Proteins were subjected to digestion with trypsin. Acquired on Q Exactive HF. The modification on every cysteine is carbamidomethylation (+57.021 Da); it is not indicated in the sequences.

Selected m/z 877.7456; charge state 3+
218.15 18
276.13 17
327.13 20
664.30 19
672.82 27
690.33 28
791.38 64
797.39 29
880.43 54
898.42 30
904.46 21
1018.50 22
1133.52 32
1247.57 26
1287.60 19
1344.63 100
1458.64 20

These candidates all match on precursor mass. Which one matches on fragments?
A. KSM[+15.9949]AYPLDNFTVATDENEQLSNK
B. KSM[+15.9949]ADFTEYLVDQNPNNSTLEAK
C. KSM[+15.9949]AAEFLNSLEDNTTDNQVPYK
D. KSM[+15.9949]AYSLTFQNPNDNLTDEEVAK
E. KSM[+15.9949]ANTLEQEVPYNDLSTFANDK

Option D.

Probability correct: 99%
Annotated peaks:
| m/z | ion |
|---|---|
| 218.15 | y2 |
| 276.13 | internal-FQ |
| 327.13 | internal-PND |
| 664.30 | y12-NH3^2+ |
| 672.82 | y12^2+ |
| 690.33 | y6 |
| 791.38 | y7 |
| 797.39 | b7 |
| 880.43 | b8-H2O |
| 898.42 | b8 |
| 904.46 | y8 |
| 1018.50 | y9 |
| 1133.52 | y10 |
| 1247.57 | y11 |
| 1287.60 | b11 |
| 1344.63 | y12 |
| 1458.64 | y13 |